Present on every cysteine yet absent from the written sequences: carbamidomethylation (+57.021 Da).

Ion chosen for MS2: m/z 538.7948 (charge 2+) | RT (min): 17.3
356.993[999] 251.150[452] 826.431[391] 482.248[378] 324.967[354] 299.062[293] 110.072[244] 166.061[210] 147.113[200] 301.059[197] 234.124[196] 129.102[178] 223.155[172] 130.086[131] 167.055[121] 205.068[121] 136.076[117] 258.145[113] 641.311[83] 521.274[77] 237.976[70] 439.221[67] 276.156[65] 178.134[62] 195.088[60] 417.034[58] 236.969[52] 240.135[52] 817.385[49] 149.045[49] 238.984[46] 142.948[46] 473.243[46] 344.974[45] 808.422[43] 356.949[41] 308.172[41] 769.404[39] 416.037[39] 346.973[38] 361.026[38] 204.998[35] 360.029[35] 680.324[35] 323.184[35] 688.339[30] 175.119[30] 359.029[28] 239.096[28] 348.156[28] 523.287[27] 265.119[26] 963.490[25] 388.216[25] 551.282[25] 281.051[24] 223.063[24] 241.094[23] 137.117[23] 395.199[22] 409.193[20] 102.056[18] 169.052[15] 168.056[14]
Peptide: LHGKTTYEK (99%)
Modifications: none
Elemental formula: C48H77N13O15
Error: +8.2 ppm
Share of listed intensity explained: 43%
Bonds covered: 7 of 8
Species: Homo sapiens
Residues whose order the peaks leave open: none
Interpreted peaks: 251.150 b(2); 826.431 y(7); 482.248 y(8) 2+; 110.072 H immonium; 147.113 y(1); 129.102 y(1)-H2O; 223.155 a(2); 130.086 y(1)-NH3; 136.076 Y immonium; 258.145 y(2)-H2O; 641.311 y(5); 439.221 y(3); 276.156 y(2); 473.243 y(8)-H2O 2+; 808.422 y(7)-H2O; 308.172 b(3); 769.404 y(6); 323.184 internal HGK; 963.490 y(8); 388.216 internal GKTT; 102.056 E immonium

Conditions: The specimen is from Homo sapiens. Sample details: material: breast tumour tissue (FFPE) spiked with super-SILAC mix. Protease for the digest: trypsin. Fragmentation | HCD.